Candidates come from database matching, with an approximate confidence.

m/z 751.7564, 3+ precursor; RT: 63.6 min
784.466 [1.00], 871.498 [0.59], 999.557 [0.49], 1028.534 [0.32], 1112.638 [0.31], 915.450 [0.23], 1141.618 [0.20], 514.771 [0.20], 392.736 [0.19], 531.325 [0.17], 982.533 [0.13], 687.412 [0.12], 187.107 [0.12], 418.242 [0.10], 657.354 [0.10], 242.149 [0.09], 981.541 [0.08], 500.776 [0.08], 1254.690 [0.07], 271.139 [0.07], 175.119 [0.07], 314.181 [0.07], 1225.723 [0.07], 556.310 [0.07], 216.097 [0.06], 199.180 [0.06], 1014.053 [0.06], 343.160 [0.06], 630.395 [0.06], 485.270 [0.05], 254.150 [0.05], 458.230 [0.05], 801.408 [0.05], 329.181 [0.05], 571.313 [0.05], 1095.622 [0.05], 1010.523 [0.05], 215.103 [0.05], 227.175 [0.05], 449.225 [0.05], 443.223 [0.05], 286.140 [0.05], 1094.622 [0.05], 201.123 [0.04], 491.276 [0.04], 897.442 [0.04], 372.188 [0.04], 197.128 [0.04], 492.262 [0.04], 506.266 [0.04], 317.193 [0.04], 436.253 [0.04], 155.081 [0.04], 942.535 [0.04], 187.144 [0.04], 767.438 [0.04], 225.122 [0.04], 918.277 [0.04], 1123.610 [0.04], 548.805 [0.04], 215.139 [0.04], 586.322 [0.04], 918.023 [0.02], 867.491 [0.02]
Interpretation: AK[GG]ELTGSNLLLQSPGVLTAAR
How sure: near certain
Mods: a diglycine remnant of ubiquitin on K2; Elemental formula: C97H169N29O32; Precursor mass error: -0.7 ppm; Share of listed intensity explained: 87%; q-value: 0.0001; From protein: Protein EVI2A (Evi2a, P20934); Position in protein: 191-211; Order taken from the database: A1-K2, G6-S7
Explained peaks: 175.119 is y1; 317.193 is y3; 418.242 is y4; 531.325 is y5; 630.395 is y6; 687.412 is y7; 784.466 is y8; 392.736 is y8 2+; 871.498 is y9; 436.253 is y9 2+; 999.557 is y10; 1112.638 is y11; 1225.723 is y12; 314.181 is b2; 443.223 is b3; 556.310 is b4; 657.354 is b5; 329.181 is b5 2+; 801.408 is b7; 915.450 is b8; 458.230 is b8 2+; 1028.534 is b9; 514.771 is b9 2+; 1141.618 is b10; 571.313 is b10 2+; 767.438 is y8-NH3; 981.541 is y10-H2O; 982.533 is y10-NH3; 491.276 is y10-H2O 2+; 1094.622 is y11-H2O; 1095.622 is y11-NH3; 897.442 is b8-H2O; 449.225 is b8-H2O 2+; 1010.523 is b9-H2O; 1123.610 is b10-H2O; 155.081 is internal-PG; 187.144 is internal-LT-CO; 197.128 is internal-LT-H2O; 199.180 is internal-LL-CO; 215.139 is internal-LT; 216.097 is internal-QS; 227.175 is internal-LL; 242.149 is internal-LQ; 254.150 is internal-PGV; 372.188 is internal-K[GG]E; 485.270 is internal-K[GG]EL; 586.322 is internal-K[GG]ELT

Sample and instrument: The sample material stems from Mus musculus. The sample: material: macrophages; treatment: lipopolysaccharide; extract: K-ε-GG ubiquitin remnant peptide enrichment. The peptides result from digestion with trypsin. MS/MS on Q Exactive, fragmentation by HCD.